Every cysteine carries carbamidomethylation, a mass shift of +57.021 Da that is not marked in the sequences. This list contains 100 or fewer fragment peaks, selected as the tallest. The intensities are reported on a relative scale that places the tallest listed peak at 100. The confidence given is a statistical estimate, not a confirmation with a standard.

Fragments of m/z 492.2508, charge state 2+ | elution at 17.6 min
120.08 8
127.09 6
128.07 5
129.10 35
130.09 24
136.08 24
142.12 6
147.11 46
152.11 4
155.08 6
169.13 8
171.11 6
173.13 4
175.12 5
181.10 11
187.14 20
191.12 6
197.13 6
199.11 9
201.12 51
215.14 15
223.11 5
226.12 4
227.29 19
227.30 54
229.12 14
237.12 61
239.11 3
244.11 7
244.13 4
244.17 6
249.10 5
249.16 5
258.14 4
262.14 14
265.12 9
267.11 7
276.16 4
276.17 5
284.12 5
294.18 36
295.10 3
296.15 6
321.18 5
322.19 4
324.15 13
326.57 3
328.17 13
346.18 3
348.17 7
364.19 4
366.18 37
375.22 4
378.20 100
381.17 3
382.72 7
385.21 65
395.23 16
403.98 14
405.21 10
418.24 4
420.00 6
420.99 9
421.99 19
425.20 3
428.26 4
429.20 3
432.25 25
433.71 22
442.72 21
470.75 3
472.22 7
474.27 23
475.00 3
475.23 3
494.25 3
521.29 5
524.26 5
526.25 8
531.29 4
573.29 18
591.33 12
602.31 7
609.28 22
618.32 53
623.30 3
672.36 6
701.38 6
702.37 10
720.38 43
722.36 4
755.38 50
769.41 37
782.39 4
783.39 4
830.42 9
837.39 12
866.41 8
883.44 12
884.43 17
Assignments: y1+ 147.11, y2+ 262.14, y3+ 375.22, y4+ 432.25, y5+ 618.32, y6+ 755.38, y6++ 378.20, y7+ 884.43, y7++ 442.72, b2+ 229.12, b3+ 366.18, b5+ 609.28, b6+ 722.36, b7+ 837.39, y1-H2O+ 129.10, y1-NH3+ 130.09, y2-H2O+ 244.13, y7-H2O+ 866.41, y7-H2O++ 433.71, b3-H2O+ 348.17, a2+ 201.12, HWG internal 381.17, WGLD internal 472.22, HWGL internal 494.25
Proposed sequence: VEHWGLDK
Confidence in the match: 99%
PTMs: none
Calculated monoisotopic mass: 982.4872 Da
Precursor mass error: -0.2 ppm
Bond coverage: 7 of 7
Protein match: HLA class II histocompatibility antigen, DQ alpha 1 chain (HLA-DQA1, P01909)
Location: 190-197
Protein's organism: Homo sapiens
Observed mass: 982.487 Da
Residues whose order the peaks leave open: none

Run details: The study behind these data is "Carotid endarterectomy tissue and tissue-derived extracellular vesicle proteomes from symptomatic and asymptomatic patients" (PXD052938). Source organism: Homo sapiens. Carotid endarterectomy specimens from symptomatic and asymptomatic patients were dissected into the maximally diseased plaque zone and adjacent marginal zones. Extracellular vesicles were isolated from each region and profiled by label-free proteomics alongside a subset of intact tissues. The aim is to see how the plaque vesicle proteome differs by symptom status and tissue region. Peptides were produced with trypsin as the protease. MS2 spectra: HCD, acquired on Orbitrap Exploris 480.